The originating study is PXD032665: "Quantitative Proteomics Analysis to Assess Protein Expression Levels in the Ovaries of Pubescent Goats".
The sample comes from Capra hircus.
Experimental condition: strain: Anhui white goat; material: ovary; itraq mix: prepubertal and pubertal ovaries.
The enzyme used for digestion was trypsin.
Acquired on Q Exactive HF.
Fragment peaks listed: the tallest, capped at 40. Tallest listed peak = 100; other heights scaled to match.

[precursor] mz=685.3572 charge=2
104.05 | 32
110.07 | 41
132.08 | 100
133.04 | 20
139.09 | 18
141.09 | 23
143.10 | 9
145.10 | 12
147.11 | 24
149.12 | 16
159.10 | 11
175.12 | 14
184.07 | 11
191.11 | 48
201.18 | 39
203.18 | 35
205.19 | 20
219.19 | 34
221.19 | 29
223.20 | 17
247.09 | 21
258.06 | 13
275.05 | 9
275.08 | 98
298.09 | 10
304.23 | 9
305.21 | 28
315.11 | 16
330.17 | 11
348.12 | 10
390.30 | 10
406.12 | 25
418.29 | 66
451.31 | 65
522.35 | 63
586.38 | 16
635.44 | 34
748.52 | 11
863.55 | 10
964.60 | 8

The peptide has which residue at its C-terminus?
The residue is lysine (K).

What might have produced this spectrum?
1. NC[+57.0215]MTDLLAK[+304.2054]	99%

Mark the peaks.
451.31 = y1 +K[+304.2054]; 522.35 = y2 +A; 635.44 = y3 +L; 748.52 = y4 +L; 863.55 = y5 +D; 964.60 = y6 +T; 275.08 = b2 +NC[+57.0215]; 406.12 = b3 +M; 258.06 = b2-NH3; 247.09 = a2; 330.17 = TDL internal; 348.12 = MTD internal; 104.05 = imm M; 133.04 = imm C(cam)

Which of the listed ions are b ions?
b2 and b3.